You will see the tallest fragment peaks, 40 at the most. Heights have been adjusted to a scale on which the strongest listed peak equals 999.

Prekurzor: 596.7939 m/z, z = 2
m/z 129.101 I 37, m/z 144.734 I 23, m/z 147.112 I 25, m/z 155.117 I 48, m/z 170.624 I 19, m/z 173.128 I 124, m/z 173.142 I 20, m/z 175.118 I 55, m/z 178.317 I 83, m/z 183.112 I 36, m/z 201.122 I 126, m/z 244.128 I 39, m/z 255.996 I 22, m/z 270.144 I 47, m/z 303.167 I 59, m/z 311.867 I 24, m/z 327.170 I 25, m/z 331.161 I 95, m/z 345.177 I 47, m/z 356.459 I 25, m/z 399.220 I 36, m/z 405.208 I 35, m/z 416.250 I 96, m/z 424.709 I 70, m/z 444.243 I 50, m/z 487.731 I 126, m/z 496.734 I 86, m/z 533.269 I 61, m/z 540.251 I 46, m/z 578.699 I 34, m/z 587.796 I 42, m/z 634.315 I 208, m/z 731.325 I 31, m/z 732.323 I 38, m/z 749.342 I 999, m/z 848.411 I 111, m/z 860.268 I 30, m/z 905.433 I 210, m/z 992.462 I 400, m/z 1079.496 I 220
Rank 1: LSSGVDTQTER - 99%
Modified residues: none
Calculated mass: 1191.5731 Da
Precursor mass error: +0.1 ppm
Bonds covered: 9 of 10
Observed mass: 1191.573 Da
Order not fixed by the main ion series: T9-E10
Peak assignments:
m/z 129.101 I 37 <?>, m/z 144.734 I 23 <?>, m/z 147.112 I 25 <?>, m/z 155.117 I 48 <?>, m/z 170.624 I 19 <?>, m/z 173.128 I 124 <a2>, m/z 173.142 I 20 <?>, m/z 175.118 I 55 <y1>, m/z 178.317 I 83 <?>, m/z 183.112 I 36 <b2-H2O>, m/z 201.122 I 126 <b2>, m/z 244.128 I 39 <internal-SGV>, m/z 255.996 I 22 <?>, m/z 270.144 I 47 <b3-H2O>, m/z 303.167 I 59 <?>, m/z 311.867 I 24 <?>, m/z 327.170 I 25 <b4-H2O>, m/z 331.161 I 95 <internal-TQT>, m/z 345.177 I 47 <b4>, m/z 356.459 I 25 <?>, m/z 399.220 I 36 <?>, m/z 405.208 I 35 <y3>, m/z 416.250 I 96 <a5>, m/z 424.709 I 70 <y7^2+>, m/z 444.243 I 50 <b5>, m/z 487.731 I 126 <y9-H2O^2+>, m/z 496.734 I 86 <y9^2+>, m/z 533.269 I 61 <y4>, m/z 540.251 I 46 <y10^2+>, m/z 578.699 I 34 <?>, m/z 587.796 I 42 <?>, m/z 634.315 I 208 <y5>, m/z 731.325 I 31 <y6-H2O>, m/z 732.323 I 38 <y6-NH3>, m/z 749.342 I 999 <y6>, m/z 848.411 I 111 <y7>, m/z 860.268 I 30 <?>, m/z 905.433 I 210 <y8>, m/z 992.462 I 400 <y9>, m/z 1079.496 I 220 <y10>

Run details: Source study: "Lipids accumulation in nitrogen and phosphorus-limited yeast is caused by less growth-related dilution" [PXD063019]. The study's record names Yarrowia lipolytica and Rhodotorula toruloides. Conditions of this sample: strain: IFO0880; material: cells; method: label-free data-dependent acquisition, Orbitrap Fusion Lumos. Proteins were cut into peptides with trypsin. Tandem mass spectra were obtained by HCD.